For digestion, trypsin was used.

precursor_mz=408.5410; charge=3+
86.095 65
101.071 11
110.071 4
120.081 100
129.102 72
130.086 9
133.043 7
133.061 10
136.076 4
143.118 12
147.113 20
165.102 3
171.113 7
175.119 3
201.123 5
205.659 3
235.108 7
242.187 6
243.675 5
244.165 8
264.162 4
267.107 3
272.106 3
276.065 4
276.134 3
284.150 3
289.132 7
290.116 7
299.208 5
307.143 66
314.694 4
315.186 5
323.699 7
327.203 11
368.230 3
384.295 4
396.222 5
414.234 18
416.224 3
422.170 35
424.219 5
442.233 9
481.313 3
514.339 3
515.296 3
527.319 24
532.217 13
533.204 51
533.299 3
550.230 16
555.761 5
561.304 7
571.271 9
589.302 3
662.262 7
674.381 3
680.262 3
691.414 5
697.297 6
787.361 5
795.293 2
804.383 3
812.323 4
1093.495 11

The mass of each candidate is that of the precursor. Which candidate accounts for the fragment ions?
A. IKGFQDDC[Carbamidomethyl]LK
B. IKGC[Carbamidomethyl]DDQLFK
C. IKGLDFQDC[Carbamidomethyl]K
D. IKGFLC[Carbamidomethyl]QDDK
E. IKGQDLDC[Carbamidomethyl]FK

C

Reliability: 0.99
Interpreted peaks: imm(L/I) at 86.10, imm(Q) at 101.07, imm(F) at 120.08, y1-H2O at 129.10, y1-NH3 at 130.09, imm(C(cam)) at 133.04, int. GL-CO at 143.12, y1 at 147.11, int. GL at 171.11, b2 at 242.19, b5^2 at 264.16, y4-NH3^2 at 267.11, int. DC[Carbamidomethyl] at 276.07, int. FQ at 276.13, y2-H2O at 289.13, y2-NH3 at 290.12, b3 at 299.21, y2 at 307.14, int. KGLD at 414.23, y3 at 422.17, b5 at 527.32, y4-H2O at 532.22, y4-NH3 at 533.20, y4 at 550.23, y9^2 at 555.76, b6 at 674.38, y5 at 697.30, y6-NH3 at 795.29, y6 at 812.32, y9-NH3 at 1093.50